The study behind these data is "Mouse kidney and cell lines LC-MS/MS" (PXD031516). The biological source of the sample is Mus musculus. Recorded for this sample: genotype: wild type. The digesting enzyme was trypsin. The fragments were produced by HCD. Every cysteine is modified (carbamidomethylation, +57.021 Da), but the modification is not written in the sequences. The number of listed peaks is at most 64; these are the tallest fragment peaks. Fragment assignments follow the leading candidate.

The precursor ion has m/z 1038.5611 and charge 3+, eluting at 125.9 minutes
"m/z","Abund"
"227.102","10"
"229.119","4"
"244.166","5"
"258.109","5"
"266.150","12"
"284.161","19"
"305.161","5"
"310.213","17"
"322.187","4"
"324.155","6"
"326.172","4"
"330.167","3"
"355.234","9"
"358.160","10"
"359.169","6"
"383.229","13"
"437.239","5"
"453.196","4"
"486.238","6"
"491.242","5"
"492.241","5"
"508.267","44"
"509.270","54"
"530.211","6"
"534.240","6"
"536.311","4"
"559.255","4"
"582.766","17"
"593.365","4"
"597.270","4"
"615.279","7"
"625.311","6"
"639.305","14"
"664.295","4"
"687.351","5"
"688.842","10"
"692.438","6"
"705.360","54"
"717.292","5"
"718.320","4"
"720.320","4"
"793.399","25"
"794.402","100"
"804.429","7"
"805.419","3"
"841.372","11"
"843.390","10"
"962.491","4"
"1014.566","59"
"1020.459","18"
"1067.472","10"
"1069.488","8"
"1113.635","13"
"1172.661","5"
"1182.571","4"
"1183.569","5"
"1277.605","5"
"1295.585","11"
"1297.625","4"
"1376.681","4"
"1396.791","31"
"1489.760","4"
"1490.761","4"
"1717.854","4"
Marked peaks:
- 705.360: y7
- 804.429: y8
- 1014.566: y10
- 1113.635: y11
- 1396.791: y14
- 229.119: b2
- 326.172: b3
- 843.390: b7
- 1069.488: b9
- 1295.585: b11
- 687.351: y7-H2O
- 266.150: int PSV-H2O
- 284.161: int PSV
- 310.213: int PIV
- 324.155: int PEP
- 383.229: int PSVV
- 437.239: int PEPI
- 453.196: int EPEP
- 486.238: int PMEK
- 536.311: int PEPIV
- 559.255: int PTGTMA
- 593.365: int PSVVPL
- 615.279: int PMEKE
Ranked matches:
  DIPMEKEPEPEPIVLPSVVPLVPTGTMAK | 0.90
Formula: C141H233N31O43S2 | Error: +5.6 ppm | Matched intensity: 40% | Cleavages seen: 10 of 28 | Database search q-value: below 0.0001 | Species: Mus musculus | Observed mass: 3112.661 Da | Order not fixed by the main ion series: D1-I2, M4-E7, P8-E9, P10-E11, P12-L15, P16-V18, P20-L21, P23-K29